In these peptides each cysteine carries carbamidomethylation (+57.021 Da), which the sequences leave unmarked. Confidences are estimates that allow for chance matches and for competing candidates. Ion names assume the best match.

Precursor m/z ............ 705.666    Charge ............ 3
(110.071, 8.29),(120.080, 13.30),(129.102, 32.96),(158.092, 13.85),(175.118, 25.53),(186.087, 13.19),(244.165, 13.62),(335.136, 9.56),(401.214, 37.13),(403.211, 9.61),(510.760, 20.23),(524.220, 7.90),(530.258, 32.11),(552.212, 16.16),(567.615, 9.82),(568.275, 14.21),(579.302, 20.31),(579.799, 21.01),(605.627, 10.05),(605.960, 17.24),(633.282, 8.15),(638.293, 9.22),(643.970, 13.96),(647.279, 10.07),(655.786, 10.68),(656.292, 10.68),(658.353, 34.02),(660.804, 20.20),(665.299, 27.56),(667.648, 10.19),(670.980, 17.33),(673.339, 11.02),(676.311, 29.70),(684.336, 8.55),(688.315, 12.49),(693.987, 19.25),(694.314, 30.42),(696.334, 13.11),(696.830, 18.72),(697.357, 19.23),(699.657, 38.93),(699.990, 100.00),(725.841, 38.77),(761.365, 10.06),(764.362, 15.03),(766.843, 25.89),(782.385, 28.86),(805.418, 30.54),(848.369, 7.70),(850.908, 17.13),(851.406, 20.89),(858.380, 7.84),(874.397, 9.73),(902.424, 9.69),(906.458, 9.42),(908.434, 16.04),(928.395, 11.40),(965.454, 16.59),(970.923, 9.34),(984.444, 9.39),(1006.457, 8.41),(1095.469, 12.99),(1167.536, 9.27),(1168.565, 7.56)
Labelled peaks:
| m/z | ion |
|---|---|
| 175.118 | y1 +R |
| 401.214 | y3 +PE |
| 530.258 | y4 +E |
| 658.353 | y5 +K |
| 805.418 | y6 +F |
| 403.211 | y6²⁺ |
| 906.458 | y7 +T |
| 510.760 | y8²⁺ +N |
| 568.275 | y9²⁺ +D |
| 676.311 | y11²⁺ +SE |
| 725.841 | y12²⁺ +V |
| 782.385 | y13²⁺ +L |
| 850.908 | y14²⁺ +H |
| 605.627 | y15³⁺ +N |
| 965.454 | y16²⁺ +D |
| 643.970 | y16³⁺ |
| 667.648 | y17³⁺ +A |
| 186.087 | b2 +NA |
| 552.212 | b5 +DNH |
| 665.299 | b6 +L |
| 764.362 | b7 +V |
| 851.406 | b8 +S |
| 1095.469 | b10 +ED |
| 655.786 | b12²⁺ +NT |
| 970.923 | b17²⁺ |
| 647.279 | b6-H2O |
| 158.092 | a2 |
| 524.220 | a5 |
| 699.657 | p-H2O³⁺ |
| 699.990 | p-NH3³⁺ |
| 110.071 | imm H |
| 120.080 | imm F |
| 605.960 | y15³⁺ M+1 |
| 656.292 | b12²⁺ M+1 |
Potential peptides:
1. NADNHLVSEDNTFKEPER (0.99)
Explained intensity: 63%
Precursor neutral mass: 2113.976 Da
Stretches of unproven order: P16-E17

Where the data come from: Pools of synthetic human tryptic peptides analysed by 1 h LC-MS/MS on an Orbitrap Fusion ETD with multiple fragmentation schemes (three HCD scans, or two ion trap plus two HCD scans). The sample: run type: standard. Spectra were acquired by HCD fragmentation. The sample consists of synthetic peptides.